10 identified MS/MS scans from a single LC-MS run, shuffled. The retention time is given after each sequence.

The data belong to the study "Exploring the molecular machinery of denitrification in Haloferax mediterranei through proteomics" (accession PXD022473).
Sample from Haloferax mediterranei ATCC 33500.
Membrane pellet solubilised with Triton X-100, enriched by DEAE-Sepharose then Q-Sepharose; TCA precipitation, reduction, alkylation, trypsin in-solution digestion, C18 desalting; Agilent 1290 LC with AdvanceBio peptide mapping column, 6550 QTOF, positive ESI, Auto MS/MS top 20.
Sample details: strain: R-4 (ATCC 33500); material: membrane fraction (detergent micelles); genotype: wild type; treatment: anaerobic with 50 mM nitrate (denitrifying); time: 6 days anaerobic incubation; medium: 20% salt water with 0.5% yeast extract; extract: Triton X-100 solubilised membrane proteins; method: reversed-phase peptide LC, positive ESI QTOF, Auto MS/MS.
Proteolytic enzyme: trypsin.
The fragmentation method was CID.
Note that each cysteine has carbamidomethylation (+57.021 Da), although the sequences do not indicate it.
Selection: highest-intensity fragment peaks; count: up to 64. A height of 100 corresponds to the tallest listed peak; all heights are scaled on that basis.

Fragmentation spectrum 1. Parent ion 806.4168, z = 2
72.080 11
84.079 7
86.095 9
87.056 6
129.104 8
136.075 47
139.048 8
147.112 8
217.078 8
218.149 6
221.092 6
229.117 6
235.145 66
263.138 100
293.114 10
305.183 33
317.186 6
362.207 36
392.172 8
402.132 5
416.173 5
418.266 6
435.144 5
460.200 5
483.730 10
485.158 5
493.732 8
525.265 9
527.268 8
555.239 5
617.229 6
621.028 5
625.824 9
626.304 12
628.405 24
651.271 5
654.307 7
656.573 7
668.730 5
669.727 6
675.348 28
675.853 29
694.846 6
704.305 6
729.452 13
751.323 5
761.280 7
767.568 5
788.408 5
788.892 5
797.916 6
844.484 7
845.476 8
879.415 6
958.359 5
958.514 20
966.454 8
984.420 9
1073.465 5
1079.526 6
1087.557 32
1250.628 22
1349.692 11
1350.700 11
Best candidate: YVVYENDTPILSAK
Chance of being right: 99%
Also possible: none close
Labelled peaks: 72.080: imm V | 86.095: imm L/I | 87.056: imm N | 136.075: imm Y | 147.112: y_1 | 218.149: y_2 | 235.145: a_2 | 263.138: b_2 | 293.114: int. YE | 305.183: y_3 | 362.207: b_3 | 418.266: y_4 | 525.265: b_4 | 625.824: y_11++ | 628.405: y_6 | 654.307: b_5 | 675.348: y_12++ | 675.853: y_12++ M+1 | 729.452: y_7 | 751.323: b_6-NH3 | 797.916: p-NH3++ | 844.484: y_8 | 958.514: y_9 | 984.420: b_8 | 1087.557: y_10 | 1250.628: y_11 | 1349.692: y_12 | 1350.700: y_12 M+1
RT: 63.0 min

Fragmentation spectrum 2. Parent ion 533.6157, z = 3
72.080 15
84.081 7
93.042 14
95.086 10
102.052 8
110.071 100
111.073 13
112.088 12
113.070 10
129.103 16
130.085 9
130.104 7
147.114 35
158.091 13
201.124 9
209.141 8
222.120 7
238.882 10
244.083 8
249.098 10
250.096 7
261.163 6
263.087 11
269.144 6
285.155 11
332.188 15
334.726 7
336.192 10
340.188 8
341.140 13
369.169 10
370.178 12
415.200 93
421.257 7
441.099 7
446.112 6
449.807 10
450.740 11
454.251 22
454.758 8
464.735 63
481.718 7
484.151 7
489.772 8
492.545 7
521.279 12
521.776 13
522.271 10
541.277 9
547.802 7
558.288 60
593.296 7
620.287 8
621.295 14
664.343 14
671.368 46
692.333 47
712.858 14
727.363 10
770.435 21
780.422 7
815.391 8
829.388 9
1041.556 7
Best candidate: RTEYAAHVIPEGGAK
Chance of being right: 99%
Also possible: none close
Labelled peaks: 72.080: imm V | 84.081: imm K-NH3 | 110.071: imm H | 111.073: imm H M+1 | 112.088: imm R-NH3 | 129.103: y_1-H2O | 130.085: y_1-NH3 | 147.114: y_1 | 201.124: y_2-NH3 | 222.120: y_5-H2O++ | 332.188: y_4 | 336.192: y_7++ | 340.188: int. IPE | 370.178: b_3-NH3 | 415.200: b_7++ | 421.257: int. AHVI | 454.251: y_9++ | 464.735: b_8++ | 489.772: y_10++ | 521.279: b_9++ | 521.776: b_9++ M+1 | 558.288: y_6 | 621.295: b_5 | 664.343: a_6 | 671.368: y_7 | 692.333: b_6 | 712.858: y_14-H2O++ | 770.435: y_8 | 829.388: b_7 | 1041.556: b_9
RT: 30.5 min

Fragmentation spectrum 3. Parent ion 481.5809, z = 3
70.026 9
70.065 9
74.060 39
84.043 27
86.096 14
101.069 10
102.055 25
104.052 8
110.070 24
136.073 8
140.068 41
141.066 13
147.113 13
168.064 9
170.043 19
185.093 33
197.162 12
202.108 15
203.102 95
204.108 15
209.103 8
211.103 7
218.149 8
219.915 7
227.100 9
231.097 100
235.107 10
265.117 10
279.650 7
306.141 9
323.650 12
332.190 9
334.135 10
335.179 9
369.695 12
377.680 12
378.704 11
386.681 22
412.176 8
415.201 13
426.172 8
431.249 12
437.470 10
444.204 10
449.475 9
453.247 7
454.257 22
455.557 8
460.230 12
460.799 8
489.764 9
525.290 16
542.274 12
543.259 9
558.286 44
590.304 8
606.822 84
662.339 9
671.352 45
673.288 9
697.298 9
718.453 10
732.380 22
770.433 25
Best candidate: TEYAAHVIPEGGAK
Chance of being right: 99%
Also possible: none close
Labelled peaks: 70.065: imm P | 74.060: y_1++ | 86.096: imm L/I | 102.055: imm E | 110.070: imm H | 136.073: imm Y | 147.113: y_1 | 203.102: a_2 | 204.108: a_2 M+1 | 209.103: int. AH | 218.149: y_2 | 227.100: int. PE | 231.097: b_2 | 235.107: int. YA | 279.650: y_6++ | 332.190: y_4 | 377.680: b_7-H2O++ | 386.681: b_7++ | 444.204: y_5-NH3 | 454.257: y_9++ | 489.764: y_10++ | 525.290: y_11++ | 558.286: y_6 | 606.822: y_12++ | 662.339: y_13-H2O++ | 671.352: y_13++ | 673.288: b_6 | 770.433: y_8
RT: 35.8 min

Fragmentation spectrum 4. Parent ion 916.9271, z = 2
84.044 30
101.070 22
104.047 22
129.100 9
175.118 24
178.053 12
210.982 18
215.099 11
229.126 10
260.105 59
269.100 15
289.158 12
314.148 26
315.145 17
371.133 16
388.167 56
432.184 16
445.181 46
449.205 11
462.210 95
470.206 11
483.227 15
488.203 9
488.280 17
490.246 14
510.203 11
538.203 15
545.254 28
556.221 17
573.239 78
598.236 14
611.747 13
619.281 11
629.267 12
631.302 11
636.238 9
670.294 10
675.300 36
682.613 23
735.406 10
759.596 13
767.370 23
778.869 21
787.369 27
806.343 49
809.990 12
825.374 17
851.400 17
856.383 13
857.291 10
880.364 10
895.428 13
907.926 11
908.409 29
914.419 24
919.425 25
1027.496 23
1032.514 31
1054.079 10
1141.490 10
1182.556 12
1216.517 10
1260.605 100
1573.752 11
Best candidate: MQQGQPMIIMGEDAQR
Chance of being right: 99%
Also possible: none close
Labelled peaks: 84.044: imm E-H2O | 101.070: imm Q | 175.118: y_1 | 260.105: b_2 | 371.133: b_3-NH3 | 388.167: b_3 | 445.181: b_4 | 556.221: b_5-NH3 | 573.239: b_5 | 670.294: b_6 | 675.300: y_6 | 778.869: y_14-NH3++ | 787.369: y_14++ | 806.343: y_7 | 851.400: y_15++ | 907.926: p-H2O++ | 908.409: p-NH3++ | 914.419: b_8 | 919.425: y_8 | 1027.496: b_9 | 1032.514: y_9 | 1260.605: y_11 | 1573.752: y_14
RT: 58.0 min

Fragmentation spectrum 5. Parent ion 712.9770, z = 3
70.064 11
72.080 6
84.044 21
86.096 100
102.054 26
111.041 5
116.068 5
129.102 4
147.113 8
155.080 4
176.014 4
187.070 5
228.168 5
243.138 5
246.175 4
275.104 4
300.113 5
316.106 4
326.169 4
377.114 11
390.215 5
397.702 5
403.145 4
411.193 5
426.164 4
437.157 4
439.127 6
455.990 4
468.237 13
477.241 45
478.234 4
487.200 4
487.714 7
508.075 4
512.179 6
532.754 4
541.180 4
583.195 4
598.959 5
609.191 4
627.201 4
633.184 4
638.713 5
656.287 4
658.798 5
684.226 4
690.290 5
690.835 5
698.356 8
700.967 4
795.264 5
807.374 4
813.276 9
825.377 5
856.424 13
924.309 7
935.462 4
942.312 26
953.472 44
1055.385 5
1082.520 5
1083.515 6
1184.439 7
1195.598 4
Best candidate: TCDYSGEEIEPGTGTMYVK
Chance of being right: 99%
Also possible: none close
Labelled peaks: 70.064: imm P | 72.080: imm V | 84.044: imm E-H2O | 86.096: imm L/I | 102.054: imm E | 129.102: y_1-H2O | 147.113: y_1 | 155.080: int. PG | 187.070: int. GE | 228.168: y_2-H2O | 377.114: b_3 | 403.145: int. SGEE | 439.127: int. CDY | 468.237: y_9-H2O++ | 477.241: y_9++ | 532.754: y_10-H2O++ | 609.191: b_5-H2O | 627.201: b_5 | 684.226: b_6 | 698.356: y_6 | 795.264: b_7-H2O | 813.276: b_7 | 856.424: y_8 | 924.309: b_8-H2O | 935.462: y_9-H2O | 942.312: b_8 | 953.472: y_9 | 1055.385: b_9 | 1082.520: y_10 | 1083.515: y_10 M+1 | 1184.439: b_10 | 1195.598: y_11
RT: 55.0 min

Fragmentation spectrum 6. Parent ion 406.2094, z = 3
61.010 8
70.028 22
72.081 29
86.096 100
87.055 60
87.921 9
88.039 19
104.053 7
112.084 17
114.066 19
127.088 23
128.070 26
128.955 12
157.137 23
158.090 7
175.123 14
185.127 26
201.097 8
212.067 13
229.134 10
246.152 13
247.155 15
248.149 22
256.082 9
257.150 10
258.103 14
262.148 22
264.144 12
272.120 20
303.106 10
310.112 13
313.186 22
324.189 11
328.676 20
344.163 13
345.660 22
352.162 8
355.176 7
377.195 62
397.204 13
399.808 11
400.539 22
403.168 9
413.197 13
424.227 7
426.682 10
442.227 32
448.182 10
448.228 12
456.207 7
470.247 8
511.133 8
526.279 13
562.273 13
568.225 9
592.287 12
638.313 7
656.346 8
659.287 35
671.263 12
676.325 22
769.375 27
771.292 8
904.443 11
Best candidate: IAQEVNNAMAR
Chance of being right: 99%
Also possible: none close
Labelled peaks: 72.081: imm V | 86.096: imm L/I | 87.055: imm N | 104.053: imm M | 158.090: y_1-NH3 | 185.127: b_2 | 229.134: y_2-NH3 | 246.152: y_2 | 313.186: b_3 | 377.195: y_3 | 400.539: p-NH3+++ | 442.227: b_4 | 448.228: y_4 | 562.273: y_5 | 638.313: b_6-NH3 | 659.287: y_6-NH3 | 676.325: y_6 | 769.375: b_7 | 904.443: y_8
RT: 28.4 min

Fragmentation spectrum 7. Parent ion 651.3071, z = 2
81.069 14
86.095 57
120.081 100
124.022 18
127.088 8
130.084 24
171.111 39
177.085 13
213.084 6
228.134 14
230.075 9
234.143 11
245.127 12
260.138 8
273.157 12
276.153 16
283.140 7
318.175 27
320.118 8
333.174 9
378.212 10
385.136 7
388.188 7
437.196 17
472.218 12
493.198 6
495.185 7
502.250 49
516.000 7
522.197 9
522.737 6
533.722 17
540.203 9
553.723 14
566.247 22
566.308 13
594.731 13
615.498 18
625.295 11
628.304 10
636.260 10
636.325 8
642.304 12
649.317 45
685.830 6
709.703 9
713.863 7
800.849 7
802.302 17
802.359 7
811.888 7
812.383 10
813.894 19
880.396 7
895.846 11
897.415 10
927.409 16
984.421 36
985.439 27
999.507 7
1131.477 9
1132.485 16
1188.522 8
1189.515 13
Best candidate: LGFGDYFPEEK
Chance of being right: 99%
Also possible: none close
Labelled peaks: 86.095: imm L/I | 120.081: imm F | 130.084: y_1-NH3 | 171.111: b_2 | 245.127: int. FP | 276.153: y_2 | 318.175: b_3 | 472.218: b_5-H2O | 502.250: y_4 | 566.247: y_9++ | 642.304: p-H2O++ | 649.317: y_5 | 812.383: y_6 | 897.415: b_8 | 927.409: y_7 | 984.421: y_8 | 1131.477: y_9 | 1188.522: y_10
RT: 72.8 min

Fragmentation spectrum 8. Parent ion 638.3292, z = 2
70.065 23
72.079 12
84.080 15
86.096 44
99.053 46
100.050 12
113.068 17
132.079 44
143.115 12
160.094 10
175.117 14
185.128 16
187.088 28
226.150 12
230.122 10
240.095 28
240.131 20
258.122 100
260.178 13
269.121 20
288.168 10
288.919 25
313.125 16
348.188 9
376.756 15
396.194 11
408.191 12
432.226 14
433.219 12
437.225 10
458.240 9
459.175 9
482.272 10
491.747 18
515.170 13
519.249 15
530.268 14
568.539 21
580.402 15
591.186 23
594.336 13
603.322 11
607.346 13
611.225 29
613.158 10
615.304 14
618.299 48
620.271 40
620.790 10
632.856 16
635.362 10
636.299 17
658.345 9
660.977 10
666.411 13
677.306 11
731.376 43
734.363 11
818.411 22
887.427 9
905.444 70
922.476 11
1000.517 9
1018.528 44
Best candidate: AWLSSLWEQR
Chance of being right: 99%
Also possible: none close
Labelled peaks: 86.096: imm L/I | 175.117: y_1 | 258.122: b_2 | 432.226: y_3 | 458.240: b_4 | 618.299: y_4 | 658.345: b_6 | 731.376: y_5 | 818.411: y_6 | 887.427: y_7-H2O | 905.444: y_7 | 1000.517: y_8-H2O | 1018.528: y_8
RT: 84.6 min

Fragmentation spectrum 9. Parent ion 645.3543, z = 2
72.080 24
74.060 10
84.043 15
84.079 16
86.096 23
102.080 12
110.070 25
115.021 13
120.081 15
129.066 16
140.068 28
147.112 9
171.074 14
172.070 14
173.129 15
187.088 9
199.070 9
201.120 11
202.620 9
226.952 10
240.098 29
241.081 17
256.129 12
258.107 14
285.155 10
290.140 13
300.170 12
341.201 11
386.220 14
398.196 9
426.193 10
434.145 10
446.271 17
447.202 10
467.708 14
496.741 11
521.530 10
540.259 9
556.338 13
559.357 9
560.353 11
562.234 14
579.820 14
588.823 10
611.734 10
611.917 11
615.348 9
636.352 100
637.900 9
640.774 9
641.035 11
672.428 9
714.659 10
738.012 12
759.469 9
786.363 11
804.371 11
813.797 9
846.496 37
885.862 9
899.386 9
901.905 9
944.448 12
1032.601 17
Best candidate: QESVSSLLGTLR
Chance of being right: 99%
Also possible: none close
Labelled peaks: 72.080: imm V | 74.060: imm T | 84.043: imm E-H2O | 86.096: imm L/I | 240.098: b_2-H2O | 241.081: b_2-NH3 | 258.107: b_2 | 426.193: b_4-H2O | 446.271: y_4 | 559.357: y_5 | 636.352: p-H2O++ | 759.469: y_7 | 846.496: y_8 | 1032.601: y_10
RT: 76.3 min

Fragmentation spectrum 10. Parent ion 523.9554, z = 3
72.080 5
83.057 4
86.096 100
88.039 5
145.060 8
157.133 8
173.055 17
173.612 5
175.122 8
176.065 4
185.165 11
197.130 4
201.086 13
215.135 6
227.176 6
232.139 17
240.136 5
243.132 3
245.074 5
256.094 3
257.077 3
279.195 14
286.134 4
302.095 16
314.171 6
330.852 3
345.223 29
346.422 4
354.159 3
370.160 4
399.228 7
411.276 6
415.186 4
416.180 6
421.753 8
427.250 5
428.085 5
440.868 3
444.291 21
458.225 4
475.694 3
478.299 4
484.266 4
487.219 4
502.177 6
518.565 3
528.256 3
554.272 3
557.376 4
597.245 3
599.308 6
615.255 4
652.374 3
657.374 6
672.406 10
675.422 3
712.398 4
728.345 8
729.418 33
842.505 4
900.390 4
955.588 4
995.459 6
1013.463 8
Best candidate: GDELAELLGDLVIGR
Chance of being right: 99%
Also possible: none close
Labelled peaks: 72.080: imm V | 86.096: imm L/I | 88.039: imm D | 145.060: a_2 | 173.055: b_2 | 175.122: y_1 | 201.086: int. AE | 227.176: int. LL | 232.139: y_2 | 243.132: int. EL | 245.074: int. DE | 279.195: y_5++ | 302.095: b_3 | 314.171: int. ELA | 345.223: y_3 | 415.186: b_4 | 421.753: y_8++ | 427.250: int. LAEL | 444.291: y_4 | 478.299: y_9++ | 557.376: y_5 | 597.245: b_6-H2O | 615.255: b_6 | 672.406: y_6 | 712.398: y_7-NH3 | 728.345: b_7 | 729.418: y_7 | 842.505: y_8 | 955.588: y_9 | 995.459: b_10-H2O | 1013.463: b_10
RT: 122.5 min